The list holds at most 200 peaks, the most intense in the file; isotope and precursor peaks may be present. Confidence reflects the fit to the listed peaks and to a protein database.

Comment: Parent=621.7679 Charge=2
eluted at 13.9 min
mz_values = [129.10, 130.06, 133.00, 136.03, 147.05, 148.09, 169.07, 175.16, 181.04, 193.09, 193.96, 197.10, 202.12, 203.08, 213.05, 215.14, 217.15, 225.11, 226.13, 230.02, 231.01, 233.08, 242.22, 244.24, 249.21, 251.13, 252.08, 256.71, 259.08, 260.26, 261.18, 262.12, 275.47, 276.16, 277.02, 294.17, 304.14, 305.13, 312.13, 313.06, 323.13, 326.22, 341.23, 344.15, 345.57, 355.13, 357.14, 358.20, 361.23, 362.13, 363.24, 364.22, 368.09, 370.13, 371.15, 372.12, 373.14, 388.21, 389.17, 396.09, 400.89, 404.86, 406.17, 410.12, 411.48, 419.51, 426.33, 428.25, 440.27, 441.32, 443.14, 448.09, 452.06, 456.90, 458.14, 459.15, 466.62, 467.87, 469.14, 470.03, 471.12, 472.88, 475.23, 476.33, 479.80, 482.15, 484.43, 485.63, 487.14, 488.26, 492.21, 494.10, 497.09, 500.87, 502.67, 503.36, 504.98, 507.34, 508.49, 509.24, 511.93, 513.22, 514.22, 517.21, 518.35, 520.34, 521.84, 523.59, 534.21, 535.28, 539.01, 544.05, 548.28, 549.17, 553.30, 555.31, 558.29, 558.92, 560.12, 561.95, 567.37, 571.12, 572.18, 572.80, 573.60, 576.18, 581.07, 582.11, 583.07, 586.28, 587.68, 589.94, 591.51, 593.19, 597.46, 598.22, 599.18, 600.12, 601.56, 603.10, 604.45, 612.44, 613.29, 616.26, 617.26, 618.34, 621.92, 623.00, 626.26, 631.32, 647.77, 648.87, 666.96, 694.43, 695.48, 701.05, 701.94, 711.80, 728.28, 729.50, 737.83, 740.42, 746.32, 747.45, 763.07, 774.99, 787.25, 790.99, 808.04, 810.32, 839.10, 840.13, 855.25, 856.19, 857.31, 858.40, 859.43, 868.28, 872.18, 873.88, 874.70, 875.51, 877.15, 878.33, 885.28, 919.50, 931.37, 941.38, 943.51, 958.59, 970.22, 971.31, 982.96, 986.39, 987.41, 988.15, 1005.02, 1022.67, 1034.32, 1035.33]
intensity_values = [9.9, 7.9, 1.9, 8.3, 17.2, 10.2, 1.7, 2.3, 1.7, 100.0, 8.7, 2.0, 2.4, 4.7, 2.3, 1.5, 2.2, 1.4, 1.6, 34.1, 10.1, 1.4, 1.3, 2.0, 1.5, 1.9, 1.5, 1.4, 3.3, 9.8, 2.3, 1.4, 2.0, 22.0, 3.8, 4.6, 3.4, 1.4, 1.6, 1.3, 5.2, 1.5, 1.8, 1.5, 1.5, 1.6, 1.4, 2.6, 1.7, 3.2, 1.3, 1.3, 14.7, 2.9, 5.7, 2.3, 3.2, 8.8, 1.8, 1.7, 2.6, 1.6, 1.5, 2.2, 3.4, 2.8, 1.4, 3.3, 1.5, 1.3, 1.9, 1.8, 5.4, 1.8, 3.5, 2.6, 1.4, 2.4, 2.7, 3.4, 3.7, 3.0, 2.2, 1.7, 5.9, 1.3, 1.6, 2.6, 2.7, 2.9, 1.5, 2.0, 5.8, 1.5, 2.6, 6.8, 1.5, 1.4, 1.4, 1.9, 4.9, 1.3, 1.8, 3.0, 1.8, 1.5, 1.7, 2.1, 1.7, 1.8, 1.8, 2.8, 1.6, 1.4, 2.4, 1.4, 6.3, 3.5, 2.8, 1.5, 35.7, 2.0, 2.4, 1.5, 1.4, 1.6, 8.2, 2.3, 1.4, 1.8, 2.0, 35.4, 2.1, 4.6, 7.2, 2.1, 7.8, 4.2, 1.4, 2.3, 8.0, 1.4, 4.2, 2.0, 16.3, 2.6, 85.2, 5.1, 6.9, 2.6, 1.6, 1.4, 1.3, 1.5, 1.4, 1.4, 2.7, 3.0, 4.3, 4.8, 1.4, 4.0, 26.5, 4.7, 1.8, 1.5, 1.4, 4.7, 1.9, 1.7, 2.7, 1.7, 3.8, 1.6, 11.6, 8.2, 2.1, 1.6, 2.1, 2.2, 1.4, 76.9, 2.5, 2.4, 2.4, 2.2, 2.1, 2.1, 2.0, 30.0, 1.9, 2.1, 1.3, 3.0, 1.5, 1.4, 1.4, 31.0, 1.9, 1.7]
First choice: (cam)-YM(ox)EENDQLK
Chance of being right: 0.90
Alternatives: none
Formula: C51H79N13O21S
Matched intensity: 33%
From protein: B-cell receptor-associated protein 31 (BCAP31, P51572)
Labelled peaks:
| m/z | ion |
|---|---|
| 147.05 | y1 |
| 260.26 | y2 |
| 388.21 | y3 |
| 617.26 | y5 |
| 746.32 | y6 |
| 875.51 | y7 |
| 368.09 | b2 |
| 497.09 | b3 |
| 626.26 | b4 |
| 855.25 | b6 |
| 129.10 | y1-H2O |
| 371.15 | y3-NH3 |
| 728.28 | y6-H2O |
| 857.31 | y7-H2O |
| 193.09 | a1 |
| 469.14 | a3 |
| 136.03 | immonium Y |
| 389.17 | y3 iso1 |
| 618.34 | y5 iso1 |
| 747.45 | y6 iso1 |
| 856.19 | b6 iso1 |
| 858.40 | y7-H2O iso1 |

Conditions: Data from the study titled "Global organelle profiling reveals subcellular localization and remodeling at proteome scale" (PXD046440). Species listed for the study: Homo sapiens and Human coronavirus OC43. The study maps the subcellular location of human proteins by immuno-capture of organelles and subcellular structures from HEK293 cells carrying CRISPR-introduced endogenous tags, followed by mass spectrometry. It also profiles how protein localization changes after infection with coronavirus OC43. A centrifugation-based nuclear/organelle/cytosol fractionation complements the immunoprecipitations. Sample conditions: strain: HEK293; material: cells. For digestion, trypsin was used. Fragmentation: HCD; instrument: Orbitrap Fusion Lumos. Fragment m/z values are accurate only to about 0.5.